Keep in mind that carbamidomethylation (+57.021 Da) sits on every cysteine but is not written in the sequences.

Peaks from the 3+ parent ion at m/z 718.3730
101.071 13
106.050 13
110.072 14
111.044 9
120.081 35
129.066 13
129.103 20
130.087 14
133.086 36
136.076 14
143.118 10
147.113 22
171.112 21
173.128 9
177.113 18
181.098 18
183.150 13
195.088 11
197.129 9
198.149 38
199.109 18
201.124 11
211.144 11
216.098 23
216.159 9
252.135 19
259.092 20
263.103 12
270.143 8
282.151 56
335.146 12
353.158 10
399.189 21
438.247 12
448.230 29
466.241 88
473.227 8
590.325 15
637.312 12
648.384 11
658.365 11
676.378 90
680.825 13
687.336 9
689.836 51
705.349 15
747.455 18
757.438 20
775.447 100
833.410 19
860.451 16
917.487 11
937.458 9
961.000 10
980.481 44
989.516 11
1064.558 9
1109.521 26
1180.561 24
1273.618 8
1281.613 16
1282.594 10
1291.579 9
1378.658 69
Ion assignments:
* 101.071 = immonium Q
* 106.050 = y1
* 110.072 = immonium H
* 120.081 = immonium F
* 129.066 = int GA
* 171.112 = int PT-CO
* 173.128 = int IS-CO
* 181.098 = int PT-H2O
* 183.150 = int IP-CO
* 195.088 = b2
* 197.129 = int VP
* 199.109 = int PT
* 201.124 = int IS
* 211.144 = int IP
* 216.098 = y3-H2O
* 252.135 = int PTA-H2O
* 270.143 = int PTA
* 282.151 = b6++
* 335.146 = b4-H2O
* 353.158 = b4
* 399.189 = int PTAE
* 438.247 = a5
* 448.230 = b5-H2O
* 466.241 = b5
* 590.325 = y6
* 648.384 = a7
* 658.365 = b7-H2O
* 676.378 = b7
* 680.825 = y13-H2O++
* 687.336 = y7-H2O
* 689.836 = y13++
* 705.349 = y7
* 747.455 = a8
* 757.438 = b8-H2O
* 775.447 = b8
* 833.410 = y8
* 860.451 = b16++
* 980.481 = y9
* 1109.521 = y10
* 1180.561 = y11
* 1281.613 = y12
* 1378.658 = y13
First choice: HGGTIPIVPTAEFQDRISGAS, confident, 99%
Molecular formula: C94H149N27O31 | Explained intensity: 77% | Cleavages seen: 15 of 20 | From protein: Glutamate dehydrogenase 1, mitochondrial (GLUD1, P00367) | Species: Homo sapiens | Observed mass: 2152.097 Da

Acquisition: The sample analysed here came from Homo sapiens. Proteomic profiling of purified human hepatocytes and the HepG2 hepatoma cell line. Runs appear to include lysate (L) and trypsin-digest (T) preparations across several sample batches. Conditions of this sample: method: Q Exactive, LC-MS/MS. Fragmented using HCD.